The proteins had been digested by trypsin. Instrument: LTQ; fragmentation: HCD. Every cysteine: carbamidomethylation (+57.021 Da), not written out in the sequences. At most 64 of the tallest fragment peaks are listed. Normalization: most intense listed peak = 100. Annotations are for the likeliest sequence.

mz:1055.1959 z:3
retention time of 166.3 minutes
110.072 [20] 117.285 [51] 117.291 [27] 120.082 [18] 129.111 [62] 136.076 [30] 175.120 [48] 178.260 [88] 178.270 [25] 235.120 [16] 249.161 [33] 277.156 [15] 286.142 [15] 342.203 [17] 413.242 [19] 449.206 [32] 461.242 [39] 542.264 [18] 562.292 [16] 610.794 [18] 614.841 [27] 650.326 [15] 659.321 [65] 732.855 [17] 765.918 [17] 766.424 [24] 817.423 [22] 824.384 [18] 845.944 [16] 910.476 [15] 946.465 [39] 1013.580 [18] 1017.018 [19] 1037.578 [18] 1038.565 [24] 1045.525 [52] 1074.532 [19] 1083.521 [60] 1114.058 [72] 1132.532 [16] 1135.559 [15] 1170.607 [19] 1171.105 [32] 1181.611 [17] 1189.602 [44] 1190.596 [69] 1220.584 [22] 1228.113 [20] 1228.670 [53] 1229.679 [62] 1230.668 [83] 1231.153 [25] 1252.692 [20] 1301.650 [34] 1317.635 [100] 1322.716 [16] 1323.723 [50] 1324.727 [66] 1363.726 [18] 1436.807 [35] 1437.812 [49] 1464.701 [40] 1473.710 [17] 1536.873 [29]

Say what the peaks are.
y1 +R: 175.120
y4 +AQS: 461.242
y7 +NEI: 817.423
y8 +E: 946.465
y9 +H: 1083.521
y9^2+: 542.264
y10 +H: 1220.584
y10^2+: 610.794
y11 +P: 1317.635
y11^2+: 659.321
y12 +F: 1464.701
y12^2+: 732.855
y14^2+ +LI: 845.944
y18^2+: 1017.018
y19^2+ +G: 1045.525
y20^2+ +H: 1114.058
y21^2+ +I: 1170.607
y22^2+ +D: 1228.113
y23^2+ +F: 1301.650
b2 +YL: 277.156
b4 +GD: 449.206
b5 +I: 562.292
b7 +FD: 824.384
b9 +IH: 1074.532
b14: 1473.710
a2: 249.161
int PH: 235.120
int LGD: 286.142
int LDL: 342.203
H immonium: 110.072
F immonium: 120.082
Y immonium: 136.076
y21^2+ M+1: 1171.105

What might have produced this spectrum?
YLGDIFDIHGGGLDLIFPHHENEIAQSR (prob. 0.99)